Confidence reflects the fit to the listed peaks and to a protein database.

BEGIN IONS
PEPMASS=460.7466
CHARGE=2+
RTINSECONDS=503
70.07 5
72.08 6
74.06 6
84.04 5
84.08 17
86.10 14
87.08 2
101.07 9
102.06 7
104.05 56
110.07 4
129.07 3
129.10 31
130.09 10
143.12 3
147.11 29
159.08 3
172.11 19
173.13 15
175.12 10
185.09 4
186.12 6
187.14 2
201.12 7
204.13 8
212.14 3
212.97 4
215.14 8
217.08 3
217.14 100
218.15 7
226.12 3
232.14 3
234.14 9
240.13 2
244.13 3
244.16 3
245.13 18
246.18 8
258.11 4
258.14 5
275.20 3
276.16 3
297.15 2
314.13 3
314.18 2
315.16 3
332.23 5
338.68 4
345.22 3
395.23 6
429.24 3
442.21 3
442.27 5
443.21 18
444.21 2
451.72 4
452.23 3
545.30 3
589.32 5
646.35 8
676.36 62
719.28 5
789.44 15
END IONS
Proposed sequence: MLSEQGKK [0.98]
Formula: C38H69N11O13S
Mass error: -1.1 ppm
Share of listed intensity explained: 68%
Neutral mass: 919.479 Da
What each peak is: 84.04 E-H2O immonium, 84.08 K-NH3 immonium, 86.10 L/I immonium, 101.07 Q immonium, 102.06 E immonium, 104.05 M immonium, 129.10 y1-H2O, 130.09 y1-NH3, 147.11 y1, 173.13 int LS-CO, 186.12 int GK, 201.12 int LS, 217.08 int SE, 217.14 a2, 245.13 b2, 258.11 int EQ, 275.20 y2, 332.23 y3, 338.68 y6^2, 395.23 y7^2, 452.23 prec-NH3^2, 589.32 y5, 676.36 y6, 789.44 y7

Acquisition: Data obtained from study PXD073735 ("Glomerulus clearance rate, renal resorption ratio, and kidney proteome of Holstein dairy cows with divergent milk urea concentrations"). Derived from Bos taurus. Sample details: strain: German Holstein; material: kidney cortex and medulla; medium: total mixed ration, 15% crude protein. Digestion of the proteins employed trypsin. MS instrument: Q Exactive HF.